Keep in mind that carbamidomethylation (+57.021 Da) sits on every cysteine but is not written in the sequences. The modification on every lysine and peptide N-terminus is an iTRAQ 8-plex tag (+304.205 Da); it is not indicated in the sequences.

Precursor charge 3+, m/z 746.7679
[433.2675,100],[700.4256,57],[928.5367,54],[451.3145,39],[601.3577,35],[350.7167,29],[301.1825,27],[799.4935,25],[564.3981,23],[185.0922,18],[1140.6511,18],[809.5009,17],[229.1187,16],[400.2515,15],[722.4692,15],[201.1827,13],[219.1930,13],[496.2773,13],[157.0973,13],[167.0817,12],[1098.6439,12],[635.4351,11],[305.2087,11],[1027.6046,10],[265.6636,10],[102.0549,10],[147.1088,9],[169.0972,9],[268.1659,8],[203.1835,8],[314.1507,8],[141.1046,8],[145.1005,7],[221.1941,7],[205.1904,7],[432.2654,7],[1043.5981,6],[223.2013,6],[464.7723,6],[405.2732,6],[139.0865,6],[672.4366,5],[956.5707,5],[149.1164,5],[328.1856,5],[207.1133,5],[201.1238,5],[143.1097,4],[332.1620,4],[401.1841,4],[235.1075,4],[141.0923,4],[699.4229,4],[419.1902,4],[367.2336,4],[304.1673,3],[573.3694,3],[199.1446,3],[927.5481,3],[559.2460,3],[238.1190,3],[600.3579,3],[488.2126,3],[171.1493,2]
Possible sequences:
* QPAVVEVAPSFSSALK [very high, 99%]
Modified residues: only the fixed ones
Elemental formula: C88[13C]14H168N24[15N]2O29
Monoisotopic mass: 2237.2881 Da
Precursor mass error: -2.8 ppm
Explained intensity: 71%
Backbone bonds with an ion: 14 of 15
Protein match: Myosin light chain kinase, smooth muscle (MYLK, A0A452ET89)
Protein positions: 456-471
Fragment ions:
[433.2675,100] [b1],[700.4256,57] [b4],[928.5367,54] [b6],[451.3145,39] [y1],[601.3577,35] [b3],[350.7167,29] [n/a],[301.1825,27] [n/a],[799.4935,25] [b5],[564.3981,23] [y2],[185.0922,18] [internal PS],[1140.6511,18] [y8],[809.5009,17] [y5],[229.1187,16] [internal VE],[400.2515,15] [n/a],[722.4692,15] [y4],[201.1827,13] [n/a],[219.1930,13] [n/a],[496.2773,13] [internal PAVVE],[157.0973,13] [internal PS-CO],[167.0817,12] [internal PS-H2O],[1098.6439,12] [b8],[635.4351,11] [y3],[305.2087,11] [tag ion],[1027.6046,10] [b7],[265.6636,10] [n/a],[102.0549,10] [imm(E)],[147.1088,9] [n/a],[169.0972,9] [internal PA],[268.1659,8] [internal PAV],[203.1835,8] [n/a],[314.1507,8] [n/a],[141.1046,8] [n/a],[145.1005,7] [n/a],[221.1941,7] [n/a],[205.1904,7] [n/a],[432.2654,7] [n/a],[1043.5981,6] [y7],[223.2013,6] [n/a],[464.7723,6] [n/a],[405.2732,6] [a1],[139.0865,6] [n/a],[672.4366,5] [n/a],[956.5707,5] [y6],[149.1164,5] [n/a],[328.1856,5] [internal VVE],[207.1133,5] [internal SF-CO],[201.1238,5] [internal VE-CO],[143.1097,4] [n/a],[332.1620,4] [n/a],[401.1841,4] [n/a],[235.1075,4] [internal SF],[141.0923,4] [n/a],[699.4229,4] [n/a],[419.1902,4] [internal PSFS],[367.2336,4] [internal PAVV],[304.1673,3] [n/a],[573.3694,3] [n/a],[199.1446,3] [internal VV],[927.5481,3] [n/a],[559.2460,3] [n/a],[238.1190,3] [n/a],[600.3579,3] [n/a],[488.2126,3] [n/a],[171.1493,2] [internal VV-CO]

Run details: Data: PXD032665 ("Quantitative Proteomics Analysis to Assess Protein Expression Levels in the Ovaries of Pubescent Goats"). Organism of origin: Capra hircus. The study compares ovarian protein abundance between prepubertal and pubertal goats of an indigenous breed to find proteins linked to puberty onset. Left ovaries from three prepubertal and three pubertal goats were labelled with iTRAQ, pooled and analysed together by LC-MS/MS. The sample: strain: Anhui white goat; material: ovary; itraq mix: prepubertal and pubertal ovaries. Proteins were proteolysed with trypsin. These spectra were measured on Q Exactive HF.